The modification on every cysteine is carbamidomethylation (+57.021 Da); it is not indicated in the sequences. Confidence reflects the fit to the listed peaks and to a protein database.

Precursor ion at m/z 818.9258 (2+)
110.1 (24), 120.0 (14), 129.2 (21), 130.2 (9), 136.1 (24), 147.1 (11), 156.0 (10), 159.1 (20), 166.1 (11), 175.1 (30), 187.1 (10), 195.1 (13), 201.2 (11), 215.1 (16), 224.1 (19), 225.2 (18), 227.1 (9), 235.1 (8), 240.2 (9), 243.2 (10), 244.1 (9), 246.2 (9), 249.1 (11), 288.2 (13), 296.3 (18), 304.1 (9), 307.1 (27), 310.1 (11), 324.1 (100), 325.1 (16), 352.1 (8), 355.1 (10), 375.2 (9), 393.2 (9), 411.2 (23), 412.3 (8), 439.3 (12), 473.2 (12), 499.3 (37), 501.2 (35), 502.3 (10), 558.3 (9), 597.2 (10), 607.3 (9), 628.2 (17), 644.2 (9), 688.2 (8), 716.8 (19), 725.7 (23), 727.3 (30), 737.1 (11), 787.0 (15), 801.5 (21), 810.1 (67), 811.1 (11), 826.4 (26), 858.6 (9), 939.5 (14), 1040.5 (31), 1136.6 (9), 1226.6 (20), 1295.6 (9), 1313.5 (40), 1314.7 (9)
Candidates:
1) WHSGETLVVEPNIR | confident, 99%
Mods: none; Monoisotopic mass: 1635.8369 Da; Backbone bonds with an ion: 10 of 13; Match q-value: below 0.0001; Measured neutral mass: 1635.837 Da; Order taken from the database: W1-H2, G4-E5, P11-N12
Fragment assignments: 175.1 y1, 288.2 y2, 499.3 y4, 628.2 y5, 727.3 y6, 826.4 y7, 939.5 y8, 1040.5 y9, 1226.6 y11, 1313.5 y12, 324.1 b2, 411.2 b3, 597.2 b5, 1295.6 y12-H2O, 393.2 b3-H2O, 296.3 a2, 810.1 precursor-H2O++, 110.1 H immonium, 412.3 b3 M+1

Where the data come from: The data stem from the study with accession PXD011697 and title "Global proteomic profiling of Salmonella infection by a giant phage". The sample analysed here came from Salmonella phage SPN3US. Sample conditions: material: cells; medium: M9CA medium with glucose. Digestion protease: trypsin. The measurements were made on Orbitrap Fusion Lumos. Fragment masses are of low resolution, good to about 0.5 m/z.